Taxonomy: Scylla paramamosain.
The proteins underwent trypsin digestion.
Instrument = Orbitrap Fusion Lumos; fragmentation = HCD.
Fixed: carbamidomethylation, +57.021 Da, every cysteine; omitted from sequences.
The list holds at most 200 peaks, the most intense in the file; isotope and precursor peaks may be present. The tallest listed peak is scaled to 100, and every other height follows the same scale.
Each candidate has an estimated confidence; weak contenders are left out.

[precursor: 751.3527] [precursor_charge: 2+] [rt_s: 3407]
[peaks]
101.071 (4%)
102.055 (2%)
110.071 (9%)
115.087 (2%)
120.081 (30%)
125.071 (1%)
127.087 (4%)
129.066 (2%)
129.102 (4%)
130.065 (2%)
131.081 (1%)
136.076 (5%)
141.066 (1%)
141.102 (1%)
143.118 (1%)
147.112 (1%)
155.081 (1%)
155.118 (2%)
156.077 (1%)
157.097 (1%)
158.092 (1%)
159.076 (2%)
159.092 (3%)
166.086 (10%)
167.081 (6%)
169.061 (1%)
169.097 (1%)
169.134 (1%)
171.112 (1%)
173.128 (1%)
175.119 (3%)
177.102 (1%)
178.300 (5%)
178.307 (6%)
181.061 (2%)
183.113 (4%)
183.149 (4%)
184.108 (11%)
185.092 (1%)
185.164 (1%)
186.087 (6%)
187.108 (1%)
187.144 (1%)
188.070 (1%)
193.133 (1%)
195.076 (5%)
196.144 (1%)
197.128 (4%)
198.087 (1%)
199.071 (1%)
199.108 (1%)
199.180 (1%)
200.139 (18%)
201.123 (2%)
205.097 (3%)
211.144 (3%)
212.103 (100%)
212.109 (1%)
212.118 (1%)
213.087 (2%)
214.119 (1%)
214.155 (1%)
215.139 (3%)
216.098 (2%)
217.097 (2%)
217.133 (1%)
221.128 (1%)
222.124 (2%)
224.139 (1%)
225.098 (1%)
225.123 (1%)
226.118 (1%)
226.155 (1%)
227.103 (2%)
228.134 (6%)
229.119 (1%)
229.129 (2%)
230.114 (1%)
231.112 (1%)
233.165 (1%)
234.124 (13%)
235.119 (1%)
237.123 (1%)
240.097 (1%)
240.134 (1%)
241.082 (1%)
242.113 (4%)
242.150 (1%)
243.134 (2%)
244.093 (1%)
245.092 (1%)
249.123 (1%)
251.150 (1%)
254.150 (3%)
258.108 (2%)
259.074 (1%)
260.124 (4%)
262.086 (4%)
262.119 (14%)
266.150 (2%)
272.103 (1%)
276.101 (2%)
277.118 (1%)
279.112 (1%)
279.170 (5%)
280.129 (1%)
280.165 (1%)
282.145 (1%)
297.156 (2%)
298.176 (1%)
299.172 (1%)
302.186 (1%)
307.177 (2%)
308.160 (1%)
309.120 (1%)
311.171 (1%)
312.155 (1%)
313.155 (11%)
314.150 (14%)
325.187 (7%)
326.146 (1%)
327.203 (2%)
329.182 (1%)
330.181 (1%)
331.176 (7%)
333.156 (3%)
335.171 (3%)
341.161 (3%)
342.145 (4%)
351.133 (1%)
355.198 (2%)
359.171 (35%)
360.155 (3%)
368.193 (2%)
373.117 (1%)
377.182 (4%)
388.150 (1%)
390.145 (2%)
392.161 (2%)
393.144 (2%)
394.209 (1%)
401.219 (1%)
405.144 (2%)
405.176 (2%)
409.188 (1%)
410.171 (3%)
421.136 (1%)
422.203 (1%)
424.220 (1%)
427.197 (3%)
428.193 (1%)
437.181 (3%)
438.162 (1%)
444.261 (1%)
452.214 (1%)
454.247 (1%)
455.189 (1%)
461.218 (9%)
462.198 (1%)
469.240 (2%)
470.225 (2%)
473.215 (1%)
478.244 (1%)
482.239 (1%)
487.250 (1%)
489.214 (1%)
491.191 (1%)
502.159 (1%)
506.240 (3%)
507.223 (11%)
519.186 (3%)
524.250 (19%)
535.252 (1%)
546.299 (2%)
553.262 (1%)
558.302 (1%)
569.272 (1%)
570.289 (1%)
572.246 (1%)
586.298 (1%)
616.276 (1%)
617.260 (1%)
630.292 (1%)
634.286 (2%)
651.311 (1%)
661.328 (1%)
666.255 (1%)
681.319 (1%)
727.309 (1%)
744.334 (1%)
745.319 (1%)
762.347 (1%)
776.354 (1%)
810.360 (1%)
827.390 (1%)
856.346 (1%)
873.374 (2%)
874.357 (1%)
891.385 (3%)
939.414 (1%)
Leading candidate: TGTINM(ox)QEFGQLF (confidence 0.90)
Modifications: oxidation on M6
Precursor mass error: -0.7 ppm
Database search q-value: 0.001
Protein: EF-hand domain-containing protein (O3P69_013043, A0AAW0TUB6)
Location: 171-183
Organism: Scylla paramamosain
Peptide ends: one end was not made by the enzyme
Stretches of unproven order: T1-G2, I4-N5, F9-Q11
Annotated peaks:
120.081  imm. F
166.086  y1
279.170  y2
101.071  imm. Q
242.113  b3-H2O
260.124  b3
891.385  b8
102.055  imm. E
470.225  b5-NH3
159.076  b2
355.198  b4-H2O
873.374  b8-H2O
469.240  b5-H2O
634.286  b6
744.334  b7-H2O
874.357  b8-NH3
141.066  b2-H2O
745.319  b7-NH3
617.260  b6-NH3
616.276  b6-H2O
570.289  b6-CH4SO
487.250  b5
827.390  b8-CH4SO
762.347  b7
131.081  a2